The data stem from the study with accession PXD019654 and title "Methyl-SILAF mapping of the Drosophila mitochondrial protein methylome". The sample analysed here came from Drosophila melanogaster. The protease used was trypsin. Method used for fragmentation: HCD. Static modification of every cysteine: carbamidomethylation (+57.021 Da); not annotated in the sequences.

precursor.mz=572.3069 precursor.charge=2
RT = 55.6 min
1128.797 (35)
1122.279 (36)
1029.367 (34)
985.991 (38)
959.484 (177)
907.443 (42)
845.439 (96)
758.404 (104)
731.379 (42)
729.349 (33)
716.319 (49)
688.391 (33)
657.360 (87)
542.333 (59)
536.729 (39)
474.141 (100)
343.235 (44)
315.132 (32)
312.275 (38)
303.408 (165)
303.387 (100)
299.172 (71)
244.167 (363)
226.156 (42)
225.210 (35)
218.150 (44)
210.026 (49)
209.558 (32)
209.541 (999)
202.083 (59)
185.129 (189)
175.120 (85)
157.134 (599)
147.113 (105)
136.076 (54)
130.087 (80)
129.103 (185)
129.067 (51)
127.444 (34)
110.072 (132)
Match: AINSTDGAAVPK
How sure: 0.99
Modifications: none; Molecular formula: C48H82N14O18; Theoretical neutral mass: 1142.5932 Da; Precursor mass error: +5.3 ppm; Intensity explained: 51%; Bonds covered: 8 of 11; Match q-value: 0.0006; Measured neutral mass: 1142.599 Da; Peptide ends: one end was not made by the enzyme; Residues the ladder does not order: A1-I2, G7-A9
Ion assignments: 147.113 y(1) +K, 244.167 y(2) +P, 343.235 y(3) +V, 542.333 y(6) +GAA, 657.360 y(7) +D, 758.404 y(8) +T, 845.439 y(9) +S, 959.484 y(10) +N, 185.129 b(2) +AI, 299.172 b(3) +N, 129.103 y(1)-H2O, 130.087 y(1)-NH3, 226.156 y(2)-H2O, 157.134 a(2), 129.067 internal GA, 202.083 internal NS, 315.132 internal DGAA